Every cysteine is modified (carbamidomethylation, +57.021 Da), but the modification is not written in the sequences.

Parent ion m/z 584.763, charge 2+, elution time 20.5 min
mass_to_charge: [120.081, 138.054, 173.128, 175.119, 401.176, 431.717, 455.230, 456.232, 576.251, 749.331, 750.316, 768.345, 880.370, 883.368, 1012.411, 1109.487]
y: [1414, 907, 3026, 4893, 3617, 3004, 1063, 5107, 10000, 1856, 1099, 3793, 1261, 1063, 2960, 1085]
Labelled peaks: [(175.119, "y_1"), (768.345, "y_6"), (883.368, "y_7"), (1012.411, "y_8"), (401.176, "b_3"), (749.331, "b_6"), (880.370, "b_7"), (576.251, "precursor-NH3^2"), (120.081, "immonium F")]
Best candidate: REDNSFMNR [near certain]
Intensity explained: 67% | Cleavages seen: 6 of 8 | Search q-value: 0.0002 | From protein: Peptidyl-tRNA hydrolase (pth, Q9AEQ5) | Precursor neutral mass: 1167.511 Da | Order taken from the database: N4-F6

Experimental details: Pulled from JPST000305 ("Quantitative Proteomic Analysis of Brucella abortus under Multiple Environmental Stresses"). The sample derives from Brucella abortus. Proteolysis was carried out with trypsin. Instrument: Q Exactive.